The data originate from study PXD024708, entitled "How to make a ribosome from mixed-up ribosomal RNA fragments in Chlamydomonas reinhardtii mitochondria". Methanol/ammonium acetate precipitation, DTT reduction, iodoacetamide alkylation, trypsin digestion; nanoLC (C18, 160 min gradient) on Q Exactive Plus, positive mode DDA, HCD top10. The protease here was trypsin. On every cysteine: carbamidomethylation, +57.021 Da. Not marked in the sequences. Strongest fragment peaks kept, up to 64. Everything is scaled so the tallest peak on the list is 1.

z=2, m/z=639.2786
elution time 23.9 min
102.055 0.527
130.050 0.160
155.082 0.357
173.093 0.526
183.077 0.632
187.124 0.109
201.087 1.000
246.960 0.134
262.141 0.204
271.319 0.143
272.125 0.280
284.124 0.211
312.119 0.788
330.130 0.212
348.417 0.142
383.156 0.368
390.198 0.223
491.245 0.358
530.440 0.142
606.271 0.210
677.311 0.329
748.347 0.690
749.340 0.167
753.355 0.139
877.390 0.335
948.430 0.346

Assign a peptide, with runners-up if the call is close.
EAEAEAADTGADK 0.99

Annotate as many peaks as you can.
a1 102.06 | a2 173.09 | b2-H2O 183.08 | b2 201.09 | y2 262.14 | int AEA 272.13 | b3-H2O 312.12 | b3 330.13 | b4-H2O 383.16 | y4 390.20 | y5 491.25 | y6 606.27 | y7 677.31 | y8 748.35 | y9 877.39 | y10 948.43

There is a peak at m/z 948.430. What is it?
Ion: y10. m/z: 948.430. Corresponds to the last 10 residues (AEAADTGADK), charge 1+.